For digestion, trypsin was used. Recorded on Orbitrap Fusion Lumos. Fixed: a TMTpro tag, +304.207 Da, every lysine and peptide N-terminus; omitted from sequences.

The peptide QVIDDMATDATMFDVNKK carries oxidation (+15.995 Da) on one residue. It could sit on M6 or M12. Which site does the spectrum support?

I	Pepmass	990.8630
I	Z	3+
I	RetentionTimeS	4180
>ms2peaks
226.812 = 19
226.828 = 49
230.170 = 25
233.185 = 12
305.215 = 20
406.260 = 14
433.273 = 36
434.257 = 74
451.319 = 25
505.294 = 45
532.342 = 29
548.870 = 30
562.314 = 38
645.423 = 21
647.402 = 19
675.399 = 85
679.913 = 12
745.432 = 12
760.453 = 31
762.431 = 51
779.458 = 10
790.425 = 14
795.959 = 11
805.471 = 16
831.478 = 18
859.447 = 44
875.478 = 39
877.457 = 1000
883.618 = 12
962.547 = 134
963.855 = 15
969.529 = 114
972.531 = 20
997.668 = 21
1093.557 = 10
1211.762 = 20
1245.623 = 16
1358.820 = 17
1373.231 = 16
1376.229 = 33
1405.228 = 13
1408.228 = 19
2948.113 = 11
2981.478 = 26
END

Evidence: y7++ at 745.432, y8++ at 795.959 and y9++ at 831.478. Fits M6. Does not fit M12. The modification lies on M6, hence QVIDDM(+15.99)ATDATMFDVNKK.

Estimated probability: 99%
Fragment annotation: [(451.32, "y1+"), (883.62, "y2+"), (997.67, "y3+"), (548.87, "y4++"), (1211.76, "y5+"), (1358.82, "y6+"), (679.91, "y6++"), (745.43, "y7++"), (795.96, "y8++"), (831.48, "y9++"), (433.27, "b1+"), (532.34, "b2+"), (645.42, "b3+"), (760.45, "b4+"), (875.48, "b5+"), (1093.56, "b7+"), (1245.62, "b9-CH4SO+"), (969.53, "parent-CH4SO+++"), (305.22, "intact tag")]